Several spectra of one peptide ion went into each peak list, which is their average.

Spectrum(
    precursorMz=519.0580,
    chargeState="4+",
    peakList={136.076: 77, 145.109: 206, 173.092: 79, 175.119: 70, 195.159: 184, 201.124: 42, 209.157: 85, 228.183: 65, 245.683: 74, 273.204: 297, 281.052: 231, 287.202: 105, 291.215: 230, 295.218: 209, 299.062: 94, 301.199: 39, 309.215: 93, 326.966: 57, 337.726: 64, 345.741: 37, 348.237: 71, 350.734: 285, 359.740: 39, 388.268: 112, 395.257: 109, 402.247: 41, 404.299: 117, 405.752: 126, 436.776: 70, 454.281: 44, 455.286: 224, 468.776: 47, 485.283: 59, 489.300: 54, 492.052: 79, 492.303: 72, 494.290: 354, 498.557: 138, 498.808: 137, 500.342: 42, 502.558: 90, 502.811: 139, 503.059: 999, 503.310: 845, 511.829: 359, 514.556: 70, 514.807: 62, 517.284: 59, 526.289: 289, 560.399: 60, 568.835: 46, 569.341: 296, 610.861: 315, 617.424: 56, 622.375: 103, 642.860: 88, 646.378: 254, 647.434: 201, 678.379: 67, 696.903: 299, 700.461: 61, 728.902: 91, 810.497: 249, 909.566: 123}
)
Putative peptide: (+144.10)-K(+144.10)TVTAM(+15.99)DIVYSLK(+144.10)R (99%)
Mods: an iTRAQ 4-plex tag on the N-terminus, an iTRAQ 4-plex tag on K1, oxidation on M6 and an iTRAQ 4-plex tag on K13; Elemental formula: C84[13C]9H161N22[15N]3O25S; Monoisotopic mass: 2072.2029 Da; Share of listed intensity explained: 65%
Fragment assignments:
136.08  imm Y
145.11  tag ion
173.09  int. TA
175.12  y1
201.12  int. TV
209.16  b1++
309.22  b3++
350.73  b4-H2O++
359.74  b4++
395.26  b5++
405.75  y5++
455.29  y6++
468.78  b6++
500.34  b2-H2O
503.06  precursor-CH4SO++++
503.31  y7-NH3++
511.83  y7++
514.56  precursor-H2O++++
514.81  precursor-NH3++++
517.28  b7-H2O++
526.29  b7++
560.40  y3
569.34  y8++
610.86  y9-CH4SO++
617.42  b3
642.86  y9++
646.38  y10-CH4SO++
647.43  y4
678.38  y10++
696.90  y11-CH4SO++
700.46  b4-H2O
728.90  y11++
810.50  y5
909.57  y6

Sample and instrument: The sample was prepared from Plasmodium falciparum. Fragmentation type: HCD.